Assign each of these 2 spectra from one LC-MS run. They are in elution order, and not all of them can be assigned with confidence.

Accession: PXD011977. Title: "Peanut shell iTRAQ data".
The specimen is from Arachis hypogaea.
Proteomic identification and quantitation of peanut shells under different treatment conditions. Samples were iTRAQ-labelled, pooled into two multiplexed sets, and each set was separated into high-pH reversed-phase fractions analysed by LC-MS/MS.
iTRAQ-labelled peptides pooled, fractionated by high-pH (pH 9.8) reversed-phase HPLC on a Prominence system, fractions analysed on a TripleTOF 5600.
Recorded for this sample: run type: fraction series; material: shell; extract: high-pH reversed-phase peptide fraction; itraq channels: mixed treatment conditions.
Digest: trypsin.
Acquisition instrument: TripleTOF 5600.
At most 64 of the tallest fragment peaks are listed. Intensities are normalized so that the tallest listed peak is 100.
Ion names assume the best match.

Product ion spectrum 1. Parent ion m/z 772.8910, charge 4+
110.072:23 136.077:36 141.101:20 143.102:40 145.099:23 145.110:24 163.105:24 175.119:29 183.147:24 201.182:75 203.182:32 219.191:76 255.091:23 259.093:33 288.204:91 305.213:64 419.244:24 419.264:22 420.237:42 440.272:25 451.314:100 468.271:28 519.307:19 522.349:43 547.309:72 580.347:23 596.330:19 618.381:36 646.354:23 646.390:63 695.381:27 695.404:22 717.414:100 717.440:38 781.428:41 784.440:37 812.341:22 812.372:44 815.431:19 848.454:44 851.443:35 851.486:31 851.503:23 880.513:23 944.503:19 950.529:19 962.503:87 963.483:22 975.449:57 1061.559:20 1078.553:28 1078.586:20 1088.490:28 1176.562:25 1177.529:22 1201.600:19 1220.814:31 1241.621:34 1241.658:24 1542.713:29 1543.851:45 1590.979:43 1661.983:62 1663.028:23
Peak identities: 110.072 immonium H, 136.077 immonium Y, 305.213 cleaved tag, 420.237 b1, 451.314 y1, 812.372 b5, 815.431 y12²⁺, 975.449 b6, 1201.600 b8
Leading candidate: (+304.21)-N(+0.98)GYGDYLIEEEEGINDHSVVVK(+304.21)
Confidence: 45%
Next best: (+304.21)-DVVVWTAMIDGYGK(+304.21)TGNC(+57.02)EHAR via the M+1 peak (15%)
The fragments do not clearly separate these candidates.

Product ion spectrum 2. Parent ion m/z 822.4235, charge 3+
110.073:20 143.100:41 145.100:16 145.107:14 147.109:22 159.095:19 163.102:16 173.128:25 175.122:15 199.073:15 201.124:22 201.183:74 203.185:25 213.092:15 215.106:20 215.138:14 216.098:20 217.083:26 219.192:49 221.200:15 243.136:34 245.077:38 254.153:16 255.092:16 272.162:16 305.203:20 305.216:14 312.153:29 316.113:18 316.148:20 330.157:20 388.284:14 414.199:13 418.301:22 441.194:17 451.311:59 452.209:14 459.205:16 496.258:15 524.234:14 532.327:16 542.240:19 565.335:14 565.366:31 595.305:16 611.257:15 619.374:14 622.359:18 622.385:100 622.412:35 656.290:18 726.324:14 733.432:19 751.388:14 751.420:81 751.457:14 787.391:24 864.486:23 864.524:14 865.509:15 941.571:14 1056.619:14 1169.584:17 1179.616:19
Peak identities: 199.073 b2-H2O, 217.083 b2, 272.162 int(GLT), 305.216 cleaved tag, 312.153 b3-H2O, 316.113 int(DEA), 414.199 int(NLEG), 441.194 b4-H2O, 451.311 y1, 459.205 b4, 542.240 b5-H2O, 565.366 y2, 622.385 y3, 656.290 b6-H2O, 751.420 y4, 787.391 b7, 864.524 y5, 1169.584 b11-H2O, 1179.616 y8
Leading candidate: ESLETNLEGLTVDEALEGNK(+304.21)
Confidence: 45%
Next best: ESLETNLEGLTVDEAIEGNK(+304.21) (45%)
I/L variants: identical fragment masses.